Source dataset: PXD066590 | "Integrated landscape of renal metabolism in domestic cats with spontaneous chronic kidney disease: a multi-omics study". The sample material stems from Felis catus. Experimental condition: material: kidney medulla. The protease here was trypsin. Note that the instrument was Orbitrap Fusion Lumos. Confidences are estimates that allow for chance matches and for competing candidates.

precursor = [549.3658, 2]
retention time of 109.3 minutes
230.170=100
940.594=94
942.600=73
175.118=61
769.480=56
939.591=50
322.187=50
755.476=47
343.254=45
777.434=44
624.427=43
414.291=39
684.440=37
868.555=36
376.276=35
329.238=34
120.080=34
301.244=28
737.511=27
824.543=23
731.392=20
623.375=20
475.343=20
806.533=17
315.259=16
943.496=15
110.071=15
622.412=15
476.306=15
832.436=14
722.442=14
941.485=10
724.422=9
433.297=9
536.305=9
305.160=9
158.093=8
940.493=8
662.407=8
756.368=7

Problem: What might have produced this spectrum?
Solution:
1. [TMT6plex]-LAPLLSVR (0.99)

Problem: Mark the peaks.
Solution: {"175.118": "y1", "684.440": "y6", "755.476": "y7", "343.254": "b1", "414.291": "b2", "624.427": "b4", "737.511": "b5", "824.543": "b6", "158.093": "y1-NH3", "806.533": "b6-H2O", "315.259": "a1", "230.170": "intact tag"}

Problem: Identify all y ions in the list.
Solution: y1, y6 and y7.

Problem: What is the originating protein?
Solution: Arsenite-resistance protein 2 (SRRT, A0ABI7W8R1), residues 669 to 676.

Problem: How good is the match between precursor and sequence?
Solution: The calculated m/z equals 549.3658; accordingly, the error equals -0.1 ppm.